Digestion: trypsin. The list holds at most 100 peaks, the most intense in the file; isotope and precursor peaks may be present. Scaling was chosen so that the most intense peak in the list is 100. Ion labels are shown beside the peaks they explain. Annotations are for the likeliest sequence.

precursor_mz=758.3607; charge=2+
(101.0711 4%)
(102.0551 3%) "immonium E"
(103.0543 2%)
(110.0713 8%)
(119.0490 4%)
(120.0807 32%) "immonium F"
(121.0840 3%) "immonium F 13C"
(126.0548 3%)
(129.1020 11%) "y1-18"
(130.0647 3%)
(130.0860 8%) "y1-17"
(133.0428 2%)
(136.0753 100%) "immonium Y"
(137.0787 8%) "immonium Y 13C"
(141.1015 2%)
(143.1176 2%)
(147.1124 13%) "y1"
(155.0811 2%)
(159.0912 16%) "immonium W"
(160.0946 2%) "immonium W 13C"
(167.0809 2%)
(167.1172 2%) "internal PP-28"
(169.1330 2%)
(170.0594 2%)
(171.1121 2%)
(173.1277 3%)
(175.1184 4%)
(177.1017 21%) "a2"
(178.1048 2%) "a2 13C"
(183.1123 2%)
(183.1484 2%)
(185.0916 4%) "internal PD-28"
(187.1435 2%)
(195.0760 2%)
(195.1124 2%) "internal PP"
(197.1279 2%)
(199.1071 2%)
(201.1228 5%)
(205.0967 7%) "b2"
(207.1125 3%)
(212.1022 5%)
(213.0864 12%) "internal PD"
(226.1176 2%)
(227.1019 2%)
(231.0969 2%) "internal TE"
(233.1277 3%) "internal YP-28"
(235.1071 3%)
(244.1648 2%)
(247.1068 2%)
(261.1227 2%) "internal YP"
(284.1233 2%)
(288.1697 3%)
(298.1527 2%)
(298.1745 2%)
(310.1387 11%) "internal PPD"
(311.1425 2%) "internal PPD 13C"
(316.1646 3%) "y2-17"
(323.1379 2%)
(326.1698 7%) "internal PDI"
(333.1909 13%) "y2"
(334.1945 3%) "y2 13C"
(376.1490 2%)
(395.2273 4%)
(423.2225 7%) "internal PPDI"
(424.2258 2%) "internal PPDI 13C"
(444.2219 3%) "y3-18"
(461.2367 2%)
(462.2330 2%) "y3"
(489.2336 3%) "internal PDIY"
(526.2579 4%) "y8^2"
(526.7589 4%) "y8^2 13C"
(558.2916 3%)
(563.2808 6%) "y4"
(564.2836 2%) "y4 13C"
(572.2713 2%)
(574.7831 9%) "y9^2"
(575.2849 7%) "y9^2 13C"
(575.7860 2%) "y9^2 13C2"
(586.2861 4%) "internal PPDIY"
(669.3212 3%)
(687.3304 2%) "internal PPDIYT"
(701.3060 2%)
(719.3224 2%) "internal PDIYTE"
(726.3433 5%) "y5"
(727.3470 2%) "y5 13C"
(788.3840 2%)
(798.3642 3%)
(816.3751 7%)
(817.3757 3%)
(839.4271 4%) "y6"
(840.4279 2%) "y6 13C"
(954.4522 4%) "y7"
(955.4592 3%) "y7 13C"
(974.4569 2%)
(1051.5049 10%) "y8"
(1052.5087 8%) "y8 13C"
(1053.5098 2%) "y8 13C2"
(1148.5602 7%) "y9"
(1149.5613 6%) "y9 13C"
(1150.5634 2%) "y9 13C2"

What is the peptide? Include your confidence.
GFYPPDIYTEWK (99%)